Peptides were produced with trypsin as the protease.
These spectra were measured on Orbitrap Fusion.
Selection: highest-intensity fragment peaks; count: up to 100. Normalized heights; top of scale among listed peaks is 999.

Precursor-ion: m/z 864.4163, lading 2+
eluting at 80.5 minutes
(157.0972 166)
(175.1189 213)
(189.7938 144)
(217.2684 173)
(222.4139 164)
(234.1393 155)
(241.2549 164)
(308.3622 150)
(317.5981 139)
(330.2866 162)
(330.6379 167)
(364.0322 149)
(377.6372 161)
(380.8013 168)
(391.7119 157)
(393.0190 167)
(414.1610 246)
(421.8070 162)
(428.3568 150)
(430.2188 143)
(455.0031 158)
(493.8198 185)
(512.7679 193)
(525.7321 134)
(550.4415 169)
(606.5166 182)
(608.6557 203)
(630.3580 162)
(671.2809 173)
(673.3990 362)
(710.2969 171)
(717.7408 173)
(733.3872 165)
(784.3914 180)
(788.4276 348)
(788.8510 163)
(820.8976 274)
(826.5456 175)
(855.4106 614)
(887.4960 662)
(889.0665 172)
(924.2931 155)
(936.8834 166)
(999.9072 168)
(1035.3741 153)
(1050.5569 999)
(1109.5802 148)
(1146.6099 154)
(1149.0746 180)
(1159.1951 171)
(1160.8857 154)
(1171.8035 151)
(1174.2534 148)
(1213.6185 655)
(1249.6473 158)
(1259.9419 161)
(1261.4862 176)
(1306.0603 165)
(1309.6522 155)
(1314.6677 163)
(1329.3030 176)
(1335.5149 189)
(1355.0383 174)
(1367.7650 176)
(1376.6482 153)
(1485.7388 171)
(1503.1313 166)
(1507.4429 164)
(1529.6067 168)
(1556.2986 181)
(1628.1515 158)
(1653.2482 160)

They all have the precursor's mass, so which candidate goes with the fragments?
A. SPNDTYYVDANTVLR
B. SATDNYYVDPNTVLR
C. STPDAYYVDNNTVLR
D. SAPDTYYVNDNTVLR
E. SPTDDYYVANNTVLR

Candidate A, SPNDTYYVDANTVLR.

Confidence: secure, 99%
Peak annotations: 157.0972 a2; 175.1189 y1; 414.1610 b4; 673.3990 y6; 788.4276 y7; 820.8976 y14 2+; 855.4106 precursor-H2O 2+; 887.4960 y8; 1050.5569 y9; 1213.6185 y10; 1314.6677 y11